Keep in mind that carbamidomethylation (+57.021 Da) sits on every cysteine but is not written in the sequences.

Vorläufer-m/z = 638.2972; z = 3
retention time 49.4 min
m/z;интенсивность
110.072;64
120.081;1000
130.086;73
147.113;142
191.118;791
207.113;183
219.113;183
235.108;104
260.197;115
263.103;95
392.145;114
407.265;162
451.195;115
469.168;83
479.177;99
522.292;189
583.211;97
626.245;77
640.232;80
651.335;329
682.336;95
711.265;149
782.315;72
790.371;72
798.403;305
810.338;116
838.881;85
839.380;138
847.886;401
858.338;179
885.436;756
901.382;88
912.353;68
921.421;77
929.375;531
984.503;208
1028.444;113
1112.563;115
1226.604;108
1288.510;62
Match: AFDTDHNGAVSFEDFIK
Confidence in the match: secure, 99%
Alternatives: none in contention
Modified residues: none
Elemental formula: C86H121N21O29
Calculated mass: 1911.8639 Da
Organism: Homo sapiens
Precursor neutral mass: 1911.870 Da
Residues whose order the peaks leave open: T4-D5
Assigned peaks: y1 (147.11), y2 (260.20), y3 (407.27), y4 (522.29), y5 (651.34), y6 (798.40), y7 (885.44), y8 (984.50), y10 (1112.56), y11 (1226.60), y12(2+) (682.34), y14(2+) (790.37), y15(2+) (847.89), y16(2+) (921.42), b2 (219.11), b8 (858.34), b9 (929.38), b10 (1028.44), y1-NH3 (130.09), y15-H2O(2+) (838.88), y15-NH3(2+) (839.38), b9-NH3 (912.35), a2 (191.12), a9 (901.38), int. SF-CO (207.11), int. SF (235.11), int. FD (263.10), int. FED (392.15), int. DTDH (469.17), int. FDTD (479.18), imm H (110.07), imm F (120.08)

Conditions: The biological material was derived from Homo sapiens. Fragment ions were generated by HCD.